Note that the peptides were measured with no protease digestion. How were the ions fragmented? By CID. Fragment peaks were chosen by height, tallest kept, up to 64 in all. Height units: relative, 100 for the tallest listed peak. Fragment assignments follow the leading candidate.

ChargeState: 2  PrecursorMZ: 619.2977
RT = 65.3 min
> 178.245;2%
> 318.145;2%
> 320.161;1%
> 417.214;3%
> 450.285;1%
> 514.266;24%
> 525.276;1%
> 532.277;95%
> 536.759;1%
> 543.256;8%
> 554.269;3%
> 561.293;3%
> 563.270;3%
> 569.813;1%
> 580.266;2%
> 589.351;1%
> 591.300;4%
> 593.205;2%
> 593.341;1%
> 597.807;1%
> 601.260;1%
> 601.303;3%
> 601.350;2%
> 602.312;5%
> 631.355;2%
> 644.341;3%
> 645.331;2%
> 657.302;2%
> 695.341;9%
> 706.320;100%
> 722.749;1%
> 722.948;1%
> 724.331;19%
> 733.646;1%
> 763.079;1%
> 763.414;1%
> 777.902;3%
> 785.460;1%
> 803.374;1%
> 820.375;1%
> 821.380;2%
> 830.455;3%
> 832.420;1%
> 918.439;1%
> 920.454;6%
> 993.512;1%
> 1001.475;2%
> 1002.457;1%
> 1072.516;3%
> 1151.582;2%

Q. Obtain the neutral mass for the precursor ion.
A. 1236.581 Da, found by subtracting 1.00728 from the m/z and multiplying the difference by 2.

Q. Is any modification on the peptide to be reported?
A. Nope.

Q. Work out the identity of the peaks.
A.
- y5, 532.277
- y6 +Y, 695.341
- y8 +PQ, 920.454
- b3 +GYP, 318.145
- b5 +PQ, 543.256
- b6 +Y, 706.320
- b7 +P, 803.374
- b9 +PT, 1001.475
- b10 +A, 1072.516
- y3-H2O, 320.161
- y4-H2O, 417.214
- y5-H2O, 514.266

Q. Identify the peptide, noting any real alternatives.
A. GYPPQYPPTAF, very high